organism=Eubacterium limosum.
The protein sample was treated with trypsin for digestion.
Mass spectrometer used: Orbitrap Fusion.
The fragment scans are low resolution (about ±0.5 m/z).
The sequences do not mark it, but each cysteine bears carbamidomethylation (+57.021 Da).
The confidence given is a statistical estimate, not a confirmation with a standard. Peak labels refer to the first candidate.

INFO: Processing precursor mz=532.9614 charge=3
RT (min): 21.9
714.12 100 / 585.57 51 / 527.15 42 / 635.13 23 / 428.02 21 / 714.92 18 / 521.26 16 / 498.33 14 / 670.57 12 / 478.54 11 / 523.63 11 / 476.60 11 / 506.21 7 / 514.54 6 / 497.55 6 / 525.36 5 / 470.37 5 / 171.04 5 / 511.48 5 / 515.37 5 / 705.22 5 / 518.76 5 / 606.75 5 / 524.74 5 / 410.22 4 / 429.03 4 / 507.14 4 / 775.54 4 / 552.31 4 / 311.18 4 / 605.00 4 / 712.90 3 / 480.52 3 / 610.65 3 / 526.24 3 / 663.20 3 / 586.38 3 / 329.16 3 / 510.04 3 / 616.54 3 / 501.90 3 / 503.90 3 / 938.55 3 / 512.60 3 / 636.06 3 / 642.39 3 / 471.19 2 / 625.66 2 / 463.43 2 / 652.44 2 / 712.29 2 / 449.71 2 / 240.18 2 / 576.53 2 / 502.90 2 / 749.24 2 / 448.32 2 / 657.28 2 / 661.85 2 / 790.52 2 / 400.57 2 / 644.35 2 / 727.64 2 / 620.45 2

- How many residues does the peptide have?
  The peptide has 16 residues.

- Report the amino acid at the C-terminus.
  Arginine, written R.

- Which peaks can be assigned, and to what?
  171.04 is b2+, 311.18 is b4-H2O+, 329.16 is b4+, 410.22 is b5-H2O+, 428.02 is y8++, 476.60 is y14+++, 478.54 is y9++, 527.15 is precursor-H2O+++, 585.57 is y11++, 635.13 is y12++, 642.39 is b7+, 670.57 is y13++, 714.12 is y14++

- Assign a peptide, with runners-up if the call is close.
  AVSAVTITPGSTVHTR
ID confidence: 99%

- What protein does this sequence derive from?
  Lectin like domain-containing protein (PTZ04_13110, A0ABT5US26), residues 394 to 409 (not unique: other genes encoding it, 2).